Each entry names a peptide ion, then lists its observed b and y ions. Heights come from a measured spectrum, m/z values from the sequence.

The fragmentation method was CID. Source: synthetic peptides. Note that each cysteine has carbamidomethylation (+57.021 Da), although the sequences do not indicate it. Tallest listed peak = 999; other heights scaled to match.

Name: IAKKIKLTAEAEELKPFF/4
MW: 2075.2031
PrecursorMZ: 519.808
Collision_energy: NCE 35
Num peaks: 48
157.115 1 b3(2+)
166.086 132 y1
185.128 4 b2
221.163 6 b4(2+)
265.865 1 b7(3+)
313.155 10 y2
313.223 10 b3
326.197 48 y5(2+)
341.752 4 b6(2+)
389.920 138 b11(3+)
390.718 64 y6(2+)
398.294 5 b7(2+)
410.207 106 y3
432.934 904 b12(3+)
441.318 5 b4
448.818 10 b8(2+)
455.239 77 y7(2+)
475.949 999 b13(3+)
484.337 50 b9(2+)
490.758 39 y8(2+)
508.277 125 y13(3+)
513.643 29 b14(3+)
538.302 239 y4
548.858 192 b10(2+)
554.402 8 b5
556.342 49 b15(3+)
584.377 378 b11(2+)
588.670 53 y15(3+)
588.693 53 b16(3+)
637.715 846 b17(3+)
641.322 98 y11(2+)
648.898 410 b12(2+)
651.386 299 y5
655.047 9 y17(3+)
682.497 9 b6
697.864 137 y12(2+)
713.419 209 b13(2+)
769.961 156 b14(2+)
780.429 235 y6
795.581 2 b7
818.453 2 y14(2+)
834.009 12 b15(2+)
882.501 2 y15(2+)
882.535 2 b16(2+)
909.472 16 y7
946.548 1 y16(2+)
980.509 2 y8
1109.551 1 y9

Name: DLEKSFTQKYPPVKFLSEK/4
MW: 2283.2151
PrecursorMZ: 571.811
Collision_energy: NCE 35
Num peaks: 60
182.097 5 y3(2+)
229.118 220 b2
251.150 13 y6(3+)
276.155 42 y2
284.173 8 y7(3+)
287.148 2 b5(2+)
312.174 121 y5(2+)
348.874 30 y9(3+)
358.161 120 b3
363.187 215 y3
376.221 153 y6(2+)
403.229 35 y10(3+)
411.206 32 b7(2+)
414.212 23 b10(3+)
445.927 91 y11(3+)
474.282 230 y8(2+)
475.235 63 b8(2+)
476.271 274 y4
486.256 106 b4
522.808 876 y9(2+)
554.635 246 b14(3+)
571.319 1 y14(3+)
573.288 1 b5
600.329 338 y15(3+)
603.658 71 b15(3+)
604.340 781 y10(2+)
620.814 411 b10(2+)
623.340 973 y5
641.352 86 b16(3+)
643.028 999 y16(3+)
668.387 501 y11(2+)
669.340 367 b11(2+)
670.363 169 b17(3+)
713.377 371 b18(3+)
717.867 148 b12(2+)
720.356 226 b6
723.737 183 y18(3+)
732.417 182 y12(2+)
751.435 413 y6
767.401 584 b13(2+)
782.940 83 y13(2+)
821.404 79 b7
831.448 304 b14(2+)
850.503 83 y7
856.475 53 y14(2+)
899.991 187 y15(2+)
904.983 20 b15(2+)
947.556 186 y8
949.463 125 b8
961.525 32 b16(2+)
1005.041 31 b17(2+)
1028.559 7 y17(2+)
1044.609 170 y9
1069.562 1 b18(2+)
1077.557 56 b9
1207.672 20 y10
1240.621 46 b10
1335.767 2 y11
1337.674 5 b11
1533.795 1 b13

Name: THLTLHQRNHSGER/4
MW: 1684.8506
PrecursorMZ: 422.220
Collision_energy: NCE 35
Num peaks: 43
120.061 1 b2(2+)
175.119 55 y1
181.095 6 y3(2+)
195.763 5 y5(3+)
224.611 20 y4(2+)
227.126 13 b4(2+)
235.134 9 b6(3+)
239.114 166 b2
277.821 2 b7(3+)
283.668 9 b5(2+)
293.141 11 y5(2+)
304.162 7 y2
328.497 11 y8(3+)
329.854 5 b8(3+)
350.162 10 y6(2+)
352.198 70 b3
361.183 52 y3
374.183 75 y9(3+)
411.878 122 y10(3+)
413.555 599 b10(3+)
416.227 78 b7(2+)
428.213 25 y7(2+)
442.566 42 b11(3+)
445.561 83 y11(3+)
448.215 65 y4
453.246 13 b4
461.573 15 b12(3+)
483.255 999 y12(3+)
492.242 86 y8(2+)
504.587 133 b13(3+)
528.942 147 y13(3+)
560.771 58 y9(2+)
566.330 20 b5
585.274 10 y5
617.313 24 y10(2+)
619.829 20 b10(2+)
663.345 1 b11(2+)
667.837 19 y11(2+)
699.317 8 y6
703.389 6 b6
724.379 5 y12(2+)
756.377 6 b13(2+)
831.447 1 b7

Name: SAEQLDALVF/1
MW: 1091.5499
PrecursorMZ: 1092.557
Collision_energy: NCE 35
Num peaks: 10
416.178 3 b4
529.262 21 b5
564.303 1 y5
644.289 36 b6
677.387 7 y6
715.326 68 b7
805.445 4 y7
828.410 414 b8
927.478 999 b9
934.488 3 y8

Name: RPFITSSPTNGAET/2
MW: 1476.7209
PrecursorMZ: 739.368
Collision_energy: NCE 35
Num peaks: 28
249.108 29 y2
254.161 32 b2
320.145 6 y3
377.167 12 y4
401.230 20 b3
491.210 29 y5
494.267 5 b9(2+)
514.314 169 b4
551.288 20 b10(2+)
579.799 175 b11(2+)
615.317 532 b12(2+)
615.361 532 b5
679.839 999 b13(2+)
689.310 327 y7
702.393 108 b6
776.342 65 y8
789.425 497 b7
863.374 48 y9
886.478 6 b8
964.422 98 y10
987.526 147 b9
1077.506 14 y11
1101.569 146 b10
1158.590 63 b11
1224.574 27 y12
1229.627 340 b12
1321.627 1 y13
1358.670 10 b13